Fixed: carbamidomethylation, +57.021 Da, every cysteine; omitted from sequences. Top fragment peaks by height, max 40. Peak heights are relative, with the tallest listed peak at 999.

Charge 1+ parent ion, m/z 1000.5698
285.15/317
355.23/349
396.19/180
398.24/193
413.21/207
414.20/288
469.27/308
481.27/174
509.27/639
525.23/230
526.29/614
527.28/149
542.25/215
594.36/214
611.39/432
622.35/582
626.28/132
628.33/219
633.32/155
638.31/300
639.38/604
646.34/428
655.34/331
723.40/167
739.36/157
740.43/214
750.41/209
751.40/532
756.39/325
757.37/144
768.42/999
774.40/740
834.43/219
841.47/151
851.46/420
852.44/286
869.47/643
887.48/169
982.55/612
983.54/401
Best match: ILQNGLETL
ID confidence: very strong, 99%
Formula: C44H77N11O15
Monoisotopic mass: 999.5601 Da
Error: +2.5 ppm
Explained intensity: 79%
Bond coverage: 8 of 8
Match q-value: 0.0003
Precursor neutral mass: 999.563 Da
Fragment annotation:
285.15 internal NGL
355.23 b3
413.21 internal LQNG
414.20 internal NGLE
469.27 b4
509.27 b5-NH3
526.29 b5
611.39 a6
622.35 b6-NH3
628.33 y6-H2O
639.38 b6
646.34 y6
740.43 a7
750.41 b7-H2O
751.40 b7-NH3
756.39 y7-H2O
757.37 y7-NH3
768.42 b7
774.40 y7
841.47 a8
851.46 b8-H2O
852.44 b8-NH3
869.47 b8
887.48 y8
982.55 precursor-H2O
983.54 precursor-NH3

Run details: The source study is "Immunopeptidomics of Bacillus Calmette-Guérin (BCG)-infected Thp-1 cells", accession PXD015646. Recorded for this sample: organism: Homo sapiens infected with Mycobacterium bovis BCG; strain: THP-1; material: macrophage-like cells (PMA-differentiated); treatment: infection with BCG-GFP; extract: HLA class I-bound peptides (W6/32 immunoprecipitation); fraction: pooled odd HPLC fractions. Which protease was used? None; the peptides were measured undigested. The instrument used was Orbitrap Fusion Lumos.